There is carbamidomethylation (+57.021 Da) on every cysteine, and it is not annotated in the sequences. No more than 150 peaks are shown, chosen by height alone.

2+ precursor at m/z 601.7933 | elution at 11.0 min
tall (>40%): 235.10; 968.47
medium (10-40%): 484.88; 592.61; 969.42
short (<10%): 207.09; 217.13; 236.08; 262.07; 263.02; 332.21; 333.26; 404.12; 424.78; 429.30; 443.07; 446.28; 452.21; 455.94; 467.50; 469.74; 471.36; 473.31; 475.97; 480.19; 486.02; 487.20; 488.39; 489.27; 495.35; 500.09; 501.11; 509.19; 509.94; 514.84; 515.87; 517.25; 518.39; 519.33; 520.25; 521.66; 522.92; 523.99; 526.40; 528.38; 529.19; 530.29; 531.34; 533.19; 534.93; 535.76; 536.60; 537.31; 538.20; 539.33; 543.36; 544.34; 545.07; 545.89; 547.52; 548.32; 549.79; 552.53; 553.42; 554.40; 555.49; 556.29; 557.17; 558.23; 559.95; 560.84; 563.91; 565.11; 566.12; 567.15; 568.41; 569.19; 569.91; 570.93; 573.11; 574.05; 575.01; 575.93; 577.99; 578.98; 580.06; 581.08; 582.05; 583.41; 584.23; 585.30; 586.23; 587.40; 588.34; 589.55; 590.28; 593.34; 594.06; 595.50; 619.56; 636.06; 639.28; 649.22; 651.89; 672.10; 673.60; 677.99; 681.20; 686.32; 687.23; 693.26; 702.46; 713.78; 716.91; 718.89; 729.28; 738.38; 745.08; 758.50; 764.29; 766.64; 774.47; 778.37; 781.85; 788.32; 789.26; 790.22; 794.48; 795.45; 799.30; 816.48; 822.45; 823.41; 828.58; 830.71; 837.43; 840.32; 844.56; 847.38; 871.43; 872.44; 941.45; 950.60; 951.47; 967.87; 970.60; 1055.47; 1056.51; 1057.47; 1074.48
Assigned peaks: a2 207.09, b2 235.10, y9²⁺ 484.88, y5 517.25, y5 iso1 518.39, y10-H2O²⁺ 544.34, y10²⁺ 553.42, precursor-H2O²⁺ 592.61, b6 686.32, b6 iso1 687.23, y8 871.43, y8 iso1 872.44, y9 968.47, y9 iso1 969.42, b10 1056.51, b10 iso1 1057.47
Candidate: PHPPQEPSADK, 99%
Modifications: none | Formula: C52H79N15O18 | Precursor mass error: -0.6 ppm | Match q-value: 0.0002 | Precursor neutral mass: 1201.572 Da | Residues whose order the peaks leave open: P4-E6, P7-D10

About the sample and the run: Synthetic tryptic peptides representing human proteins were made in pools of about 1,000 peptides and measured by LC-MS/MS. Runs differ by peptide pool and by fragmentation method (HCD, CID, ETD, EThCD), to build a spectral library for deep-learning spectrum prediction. The peptide ions were fragmented by CID; the mass spectrometer was Orbitrap Fusion ETD. Expect fragment mass errors of up to 0.5 m/z. The peptides are synthetic standards.